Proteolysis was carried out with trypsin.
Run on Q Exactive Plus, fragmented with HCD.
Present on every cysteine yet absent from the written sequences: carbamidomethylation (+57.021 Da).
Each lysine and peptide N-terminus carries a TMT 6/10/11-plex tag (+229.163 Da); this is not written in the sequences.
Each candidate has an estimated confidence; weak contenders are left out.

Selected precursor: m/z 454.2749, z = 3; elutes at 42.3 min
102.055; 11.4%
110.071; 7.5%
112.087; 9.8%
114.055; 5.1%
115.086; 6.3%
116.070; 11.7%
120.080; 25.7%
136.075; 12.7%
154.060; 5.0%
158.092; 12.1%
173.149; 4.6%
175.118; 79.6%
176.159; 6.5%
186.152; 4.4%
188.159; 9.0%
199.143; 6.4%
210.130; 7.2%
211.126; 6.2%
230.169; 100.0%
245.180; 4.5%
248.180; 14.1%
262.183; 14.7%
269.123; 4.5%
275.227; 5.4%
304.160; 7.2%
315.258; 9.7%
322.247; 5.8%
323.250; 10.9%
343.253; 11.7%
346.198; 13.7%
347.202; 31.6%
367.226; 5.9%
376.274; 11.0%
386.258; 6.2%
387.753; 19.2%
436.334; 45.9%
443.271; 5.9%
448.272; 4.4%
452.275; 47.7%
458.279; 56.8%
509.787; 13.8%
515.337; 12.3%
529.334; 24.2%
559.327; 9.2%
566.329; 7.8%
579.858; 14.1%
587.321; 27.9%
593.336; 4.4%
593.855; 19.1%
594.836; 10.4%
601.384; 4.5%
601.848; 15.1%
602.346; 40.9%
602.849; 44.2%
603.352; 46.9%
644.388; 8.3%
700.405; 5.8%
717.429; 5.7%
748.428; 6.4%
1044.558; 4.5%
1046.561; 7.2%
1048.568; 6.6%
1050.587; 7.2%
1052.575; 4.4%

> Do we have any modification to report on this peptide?
No, nothing to report.

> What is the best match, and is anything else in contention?
LDELKER
ID confidence: high, 90%
Not ruled out: IDLEKER - very low, 5%
Different peptides fit this precursor.

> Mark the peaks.
102.055	imm(E)
112.087	imm(R-NH3)
158.092	y1-NH3
175.118	y1
230.169	cleaved tag
304.160	y2
315.258	a1
343.253	b1
387.753	y4++
443.271	y5-H2O++
448.272	parent-H2O+++
452.275	y5++
458.279	b2
509.787	y6++
529.334	b5++
559.327	a3
587.321	b3
593.855	b6++
644.388	y3-NH3
700.405	b4

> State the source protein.
26S proteasome non-ATPase regulatory subunit 10 (Psmd10, Q9Z2X2), residues 19 to 25.

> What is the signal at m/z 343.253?
The m/z 343.253 peak is b1, meaning the first residue (L), charge 1+.

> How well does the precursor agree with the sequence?
A theoretical m/z of 454.2782 puts the error at -7.3 ppm.